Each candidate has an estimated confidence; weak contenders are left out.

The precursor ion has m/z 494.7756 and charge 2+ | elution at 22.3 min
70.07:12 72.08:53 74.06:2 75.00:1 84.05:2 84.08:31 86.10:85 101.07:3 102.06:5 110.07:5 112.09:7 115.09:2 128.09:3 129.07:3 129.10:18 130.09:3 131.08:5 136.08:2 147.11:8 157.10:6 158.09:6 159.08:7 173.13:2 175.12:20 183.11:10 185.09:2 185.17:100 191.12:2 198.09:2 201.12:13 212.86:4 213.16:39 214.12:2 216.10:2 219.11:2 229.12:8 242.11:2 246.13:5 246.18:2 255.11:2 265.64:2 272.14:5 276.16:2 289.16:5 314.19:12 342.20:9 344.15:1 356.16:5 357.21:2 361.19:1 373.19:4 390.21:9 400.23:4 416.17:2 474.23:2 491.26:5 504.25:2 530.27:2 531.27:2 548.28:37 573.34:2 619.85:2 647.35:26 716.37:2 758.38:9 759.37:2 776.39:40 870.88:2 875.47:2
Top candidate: LVEVGTTNR
Est. probability: 99%
Modified residues: none | Chemical formula: C41H73N13O15 | Precursor mass error: +1.8 ppm | Share of listed intensity explained: 78% | Cleavages seen: 7 of 8 | Order not shown by the fragments: L1-V2
What each peak is: 175.12 is y1 +R, 289.16 is y2 +N, 390.21 is y3 +T, 491.26 is y4 +T, 548.28 is y5 +G, 647.35 is y6 +V, 776.39 is y7 +E, 213.16 is b2 +LV, 342.20 is b3 +E, 158.09 is y1-17, 272.14 is y2-17, 373.19 is y3-17, 474.23 is y4-17, 530.27 is y5-18, 265.64 is y5-18^2, 758.38 is y7-18, 759.37 is y7-17, 185.17 is a2, 129.10 is internal VG-28, 131.08 is internal GT-28, 157.10 is internal VG, 159.08 is internal GT, 198.09 is internal TN-18, 201.12 is internal VE-28, 216.10 is internal TN, 229.12 is internal VE, 72.08 is immonium V, 74.06 is immonium T, 84.05 is immonium E-18, 86.10 is immonium L/I, 102.06 is immonium E, 112.09 is immonium R-17

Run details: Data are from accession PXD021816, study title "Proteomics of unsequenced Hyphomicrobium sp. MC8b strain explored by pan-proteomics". The sample material stems from Hyphomicrobium sp. MC8b. Sample details: strain: MC8b; material: cells; medium: mineral minimal medium; time: exponential phase; genome: PRJEB40967. Protein cleavage by trypsin. The mass spectrometer was Q Exactive HF.